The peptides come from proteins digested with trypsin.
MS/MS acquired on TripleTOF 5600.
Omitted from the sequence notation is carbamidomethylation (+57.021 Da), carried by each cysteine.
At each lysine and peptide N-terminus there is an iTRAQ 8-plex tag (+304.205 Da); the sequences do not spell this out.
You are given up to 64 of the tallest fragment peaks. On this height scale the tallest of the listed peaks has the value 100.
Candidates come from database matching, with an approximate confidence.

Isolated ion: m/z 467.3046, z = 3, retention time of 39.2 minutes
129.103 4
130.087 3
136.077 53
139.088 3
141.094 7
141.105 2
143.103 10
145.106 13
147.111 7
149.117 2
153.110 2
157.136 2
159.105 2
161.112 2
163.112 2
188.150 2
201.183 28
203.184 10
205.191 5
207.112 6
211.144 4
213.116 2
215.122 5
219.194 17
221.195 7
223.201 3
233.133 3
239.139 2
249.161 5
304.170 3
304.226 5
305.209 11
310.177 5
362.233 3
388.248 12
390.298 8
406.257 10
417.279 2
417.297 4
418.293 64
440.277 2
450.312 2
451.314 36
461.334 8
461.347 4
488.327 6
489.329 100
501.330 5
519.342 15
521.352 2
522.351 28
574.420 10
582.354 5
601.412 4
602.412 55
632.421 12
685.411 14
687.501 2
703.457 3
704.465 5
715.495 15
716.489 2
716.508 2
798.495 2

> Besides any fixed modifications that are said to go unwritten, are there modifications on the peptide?
No reportable modification.

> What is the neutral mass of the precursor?
Using (m/z − 1.00728) × 3, the mass is 1398.892 Da.

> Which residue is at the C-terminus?
Lysine [K].

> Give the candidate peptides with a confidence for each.
LAILYAK, probability 0.99

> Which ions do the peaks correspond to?
- b_2, 489.33
- b_1, 418.29
- b_3, 602.41
- imm Y, 136.08
- y_1, 451.31
- y_2, 522.35
- b_4, 715.50
- y_3, 685.41
- whole tag, 305.21
- a_3, 574.42
- a_2, 461.33
- a_1, 390.30
- a_4, 687.50
- y_4, 798.50

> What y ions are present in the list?
y1, y2, y3 and y4.

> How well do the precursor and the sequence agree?
The theoretical value, m/z 467.3093, yields a relative error of -10.0 ppm.

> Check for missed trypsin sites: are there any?
Missed cleavages: none.